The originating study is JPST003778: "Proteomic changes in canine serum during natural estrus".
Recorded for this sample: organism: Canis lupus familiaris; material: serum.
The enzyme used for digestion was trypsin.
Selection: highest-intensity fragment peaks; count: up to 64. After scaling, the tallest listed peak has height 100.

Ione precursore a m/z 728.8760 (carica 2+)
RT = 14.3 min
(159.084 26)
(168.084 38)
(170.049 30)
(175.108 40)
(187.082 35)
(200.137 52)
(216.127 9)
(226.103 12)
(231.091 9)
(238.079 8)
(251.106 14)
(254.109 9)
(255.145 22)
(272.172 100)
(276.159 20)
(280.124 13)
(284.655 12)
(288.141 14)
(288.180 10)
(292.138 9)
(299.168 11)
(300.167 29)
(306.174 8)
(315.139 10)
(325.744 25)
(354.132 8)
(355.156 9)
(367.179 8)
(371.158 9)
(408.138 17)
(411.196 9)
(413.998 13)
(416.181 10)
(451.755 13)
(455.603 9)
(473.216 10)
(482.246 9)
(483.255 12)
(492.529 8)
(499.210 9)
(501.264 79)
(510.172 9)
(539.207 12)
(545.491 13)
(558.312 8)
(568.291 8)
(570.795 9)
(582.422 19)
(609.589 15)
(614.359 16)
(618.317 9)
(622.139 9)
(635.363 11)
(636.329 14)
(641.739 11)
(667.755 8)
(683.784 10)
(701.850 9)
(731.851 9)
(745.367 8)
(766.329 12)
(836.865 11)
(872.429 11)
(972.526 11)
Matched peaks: {"y2 +EK": 276.159, "y4 +PQ": 501.264, "y5 +L": 614.359, "b2 +WL": 300.167, "y4-18": 483.255, "b3-17": 411.196, "b5-18": 568.291, "a2": 272.172, "int(GTQE)": 416.181}
Match: WLQGTQELPQEK, 90%
Modifications: none
Molecular formula: C65H101N17O21
Theoretical neutral mass: 1455.7358 Da
Intensity explained: 27%
Cleavages seen: 4 of 11
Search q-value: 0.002
Stretches of unproven order: W1-L2, Q3-E7, P9-Q10, E11-K12